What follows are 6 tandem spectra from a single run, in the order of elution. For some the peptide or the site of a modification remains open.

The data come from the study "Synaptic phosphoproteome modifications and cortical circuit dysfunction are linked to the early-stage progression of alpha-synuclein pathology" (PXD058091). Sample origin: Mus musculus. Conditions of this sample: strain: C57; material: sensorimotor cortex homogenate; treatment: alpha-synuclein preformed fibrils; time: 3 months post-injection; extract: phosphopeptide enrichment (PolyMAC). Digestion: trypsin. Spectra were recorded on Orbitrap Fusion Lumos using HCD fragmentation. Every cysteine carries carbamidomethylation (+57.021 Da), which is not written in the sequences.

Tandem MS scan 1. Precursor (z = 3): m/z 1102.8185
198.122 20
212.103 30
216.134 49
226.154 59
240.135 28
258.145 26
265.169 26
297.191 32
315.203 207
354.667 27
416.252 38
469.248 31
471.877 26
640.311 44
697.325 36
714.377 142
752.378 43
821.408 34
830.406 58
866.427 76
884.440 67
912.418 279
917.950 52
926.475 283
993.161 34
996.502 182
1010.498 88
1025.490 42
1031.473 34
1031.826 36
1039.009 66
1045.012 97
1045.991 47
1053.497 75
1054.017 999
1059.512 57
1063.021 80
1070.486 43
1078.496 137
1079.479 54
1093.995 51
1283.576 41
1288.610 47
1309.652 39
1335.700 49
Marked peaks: 315.203 y3+ +PAK | 416.252 y4+ +T | 714.377 y7+ +PNS | 1283.576 y12+ | 226.154 b2+ +KP | 640.311 b6+ | 697.325 b7+ +G | 912.418 b10+ +SGA | 297.191 y3-H2O+ | 884.440 y9-H3PO4+ | 265.169 b3-H2O+ | 1078.496 b12-H2O+ | 1079.479 b12-NH3+ | 1288.610 b14-H2O+ | 752.378 b16-H2O++
Best match: KPGNNEGSGAPSPLSKS(+79.97)S(+79.97)PATTVTS(+79.97)PNSTPAK
Assignment confidence: 45%
Also possible: KPGNNEGSGAPSPLSKSS(+79.97)PAT(+79.97)TVTS(+79.97)PNSTPAK 10%; KPGNNEGSGAPS(+79.97)PLSKSS(+79.97)PAT(+79.97)TVTSPNSTPAK 5%; KPGNNEGSGAPS(+79.97)PLSKS(+79.97)S(+79.97)PATTVTSPNSTPAK 5%; something else 35%
Too few site-determining ions to place the modification firmly.

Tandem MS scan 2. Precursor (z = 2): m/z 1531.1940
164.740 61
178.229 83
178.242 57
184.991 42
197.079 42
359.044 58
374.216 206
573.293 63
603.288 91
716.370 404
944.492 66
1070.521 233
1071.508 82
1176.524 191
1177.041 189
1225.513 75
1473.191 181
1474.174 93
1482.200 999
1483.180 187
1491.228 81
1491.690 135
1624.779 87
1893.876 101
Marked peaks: 374.216 y4+ | 603.288 y7+ +GGD | 716.370 y8+ +L | 944.492 y10+ +LD | 1225.513 y25++ | 1624.779 b16+ | 1893.876 b19+ +PGN(+0.98) | 1070.521 y12-H3PO4+ | 1176.524 y25-H3PO4++ | 1482.200 precursor-H3PO4++
Best match: LQAALDNEAGGRPAMEPGN(+0.98)GS(+79.97)LDLGGDAAGR
Assignment confidence: 60%
Also possible: something else 40%

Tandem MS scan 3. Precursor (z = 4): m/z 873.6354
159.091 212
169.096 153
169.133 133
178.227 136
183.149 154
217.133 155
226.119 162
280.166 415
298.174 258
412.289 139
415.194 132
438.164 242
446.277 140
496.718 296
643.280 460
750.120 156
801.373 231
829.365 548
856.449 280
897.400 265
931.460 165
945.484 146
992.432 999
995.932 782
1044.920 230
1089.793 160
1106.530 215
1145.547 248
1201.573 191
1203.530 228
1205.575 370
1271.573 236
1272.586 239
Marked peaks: 446.277 y5+ | 1044.920 y27++ | 643.280 b5+ | 829.365 b6+ +W | 992.432 b7+ +Y | 496.718 b7++ | 1145.547 y16-H3PO4+ | 995.932 y27-H3PO4++ | 1271.573 b10-H2O+ | 1272.586 b10-NH3+ | 801.373 a6+ | 159.091 imm. W
Best match: HFTEQWYPVTLPTGSGGSGGMGSGGGGGS(+79.97)GGGSGGKGK with an M+1 precursor
Assignment confidence: 15%
Also possible: HFTEQWYPVTLPTGSGGSGGMGSGGGGGSGGGS(+79.97)GGKGK with an M+1 precursor 15%; HFTEQWYPVTLPTGSGGSGGMGS(+79.97)GGGGGSGGGSGGKGK with an M+1 precursor 10%; HFTEQWYPVTLPTGS(+79.97)GGSGGMGSGGGGGSGGGSGGKGK with an M+1 precursor 5%; something else 55%
Too few site-determining ions to place the modification firmly.

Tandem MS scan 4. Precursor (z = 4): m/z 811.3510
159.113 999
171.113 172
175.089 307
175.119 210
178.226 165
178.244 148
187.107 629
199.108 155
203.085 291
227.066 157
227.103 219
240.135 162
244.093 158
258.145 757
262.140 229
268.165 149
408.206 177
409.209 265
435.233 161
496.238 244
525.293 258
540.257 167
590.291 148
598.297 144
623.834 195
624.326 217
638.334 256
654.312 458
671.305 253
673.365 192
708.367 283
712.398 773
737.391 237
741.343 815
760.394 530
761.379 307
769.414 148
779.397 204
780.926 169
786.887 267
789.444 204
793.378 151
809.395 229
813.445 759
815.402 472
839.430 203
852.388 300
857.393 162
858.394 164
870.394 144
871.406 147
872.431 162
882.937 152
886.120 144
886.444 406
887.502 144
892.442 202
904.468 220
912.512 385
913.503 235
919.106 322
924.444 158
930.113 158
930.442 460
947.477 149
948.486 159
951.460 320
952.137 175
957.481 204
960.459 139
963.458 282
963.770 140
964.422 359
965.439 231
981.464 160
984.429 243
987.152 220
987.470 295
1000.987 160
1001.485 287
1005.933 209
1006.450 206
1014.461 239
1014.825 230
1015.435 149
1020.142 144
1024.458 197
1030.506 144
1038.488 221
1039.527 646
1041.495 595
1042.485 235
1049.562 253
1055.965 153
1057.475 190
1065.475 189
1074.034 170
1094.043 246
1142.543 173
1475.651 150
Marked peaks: 262.140 y2+ +DK | 409.209 y3+ +F | 496.238 y4+ +S | 654.312 y6+ +GT | 741.343 y7+ +S | 984.429 y9+ +DQ | 540.257 b5+ | 671.305 b6+ +M | 857.393 b7+ +W | 1475.651 b12+ | 964.422 b16++ | 1065.475 b18++ +TT | 852.388 y8-NH3+ | 1005.933 b17-H2O++ | 858.394 b7+ 13C
Best match: MTVAHMWFDN(+0.98)QIHEADTTEDQSGTSFDK
Assignment confidence: 60%
Also possible: MTVAHMWFDNQIHEADTTEDQSGTSFDK with an M+1 precursor 15%; MTVAHMWFDNQ(+0.98)IHEADTTEDQSGTSFDK 10%
Taxon: Mus musculus

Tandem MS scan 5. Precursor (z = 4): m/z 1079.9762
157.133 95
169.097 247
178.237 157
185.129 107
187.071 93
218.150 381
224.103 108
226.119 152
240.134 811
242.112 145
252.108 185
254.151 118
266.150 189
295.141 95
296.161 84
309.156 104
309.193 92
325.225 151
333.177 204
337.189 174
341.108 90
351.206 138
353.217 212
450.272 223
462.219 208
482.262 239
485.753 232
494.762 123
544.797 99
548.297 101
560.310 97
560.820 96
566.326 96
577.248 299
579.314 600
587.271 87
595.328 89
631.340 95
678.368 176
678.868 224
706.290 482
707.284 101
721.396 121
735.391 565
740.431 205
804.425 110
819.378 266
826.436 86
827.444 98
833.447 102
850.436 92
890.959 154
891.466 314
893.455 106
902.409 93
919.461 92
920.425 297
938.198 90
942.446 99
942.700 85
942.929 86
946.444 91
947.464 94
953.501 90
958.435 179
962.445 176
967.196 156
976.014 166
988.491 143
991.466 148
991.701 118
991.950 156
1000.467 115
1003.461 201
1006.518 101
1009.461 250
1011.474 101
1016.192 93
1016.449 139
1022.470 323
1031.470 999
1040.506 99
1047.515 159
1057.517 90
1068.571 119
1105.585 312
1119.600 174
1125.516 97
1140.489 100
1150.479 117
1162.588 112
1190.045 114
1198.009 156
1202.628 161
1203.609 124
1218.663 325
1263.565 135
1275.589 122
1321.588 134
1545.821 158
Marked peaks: no ion series assigned
Best match: none found

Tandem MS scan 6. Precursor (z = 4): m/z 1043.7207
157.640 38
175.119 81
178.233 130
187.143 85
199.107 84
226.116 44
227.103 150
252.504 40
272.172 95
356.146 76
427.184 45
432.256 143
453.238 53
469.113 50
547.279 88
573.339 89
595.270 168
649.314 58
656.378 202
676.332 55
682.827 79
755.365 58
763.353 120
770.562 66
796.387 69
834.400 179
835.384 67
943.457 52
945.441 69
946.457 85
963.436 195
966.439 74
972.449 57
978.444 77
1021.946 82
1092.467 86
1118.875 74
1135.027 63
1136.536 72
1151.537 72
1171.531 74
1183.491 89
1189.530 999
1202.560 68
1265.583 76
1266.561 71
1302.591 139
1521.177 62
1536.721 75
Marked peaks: 175.119 y1+ +R | 432.256 y4+ +TGV | 547.279 y5+ +D | 676.332 y6+ +E | 763.353 y7+ +S | 834.400 y8+ +A | 963.436 y9+ +E | 1092.467 y10+ +E | 1189.530 y11+ +P | 595.270 y11++ | 1536.721 y14+ +SFL | 1021.946 y18++ | 1136.536 b11+ | 945.441 y9-H2O+ | 1171.531 y11-H2O+ | 199.107 PE-CO internal | 227.103 PE internal | 356.146 PEE internal | 427.184 PEEA internal | 573.339 PPPPAL internal
Best match: VAPPPPALT(+79.97)PDSQTVDSSCKT(+79.97)PEVSFLPEEASEDTGVR with an M+1 precursor
Assignment confidence: 45%
Also possible: VAPPPPALTPDS(+79.97)QTVDSSCKT(+79.97)PEVSFLPEEASEDTGVR with an M+1 precursor 5%; VAPPPPALT(+79.97)PDSQTVDSS(+79.97)CKTPEVSFLPEEASEDTGVR with an M+1 precursor 5%; VAPPPPALT(+79.97)PDSQTVDS(+79.97)SCKTPEVSFLPEEASEDTGVR with an M+1 precursor 5%; something else 40%
Too few site-determining ions to place the modification firmly.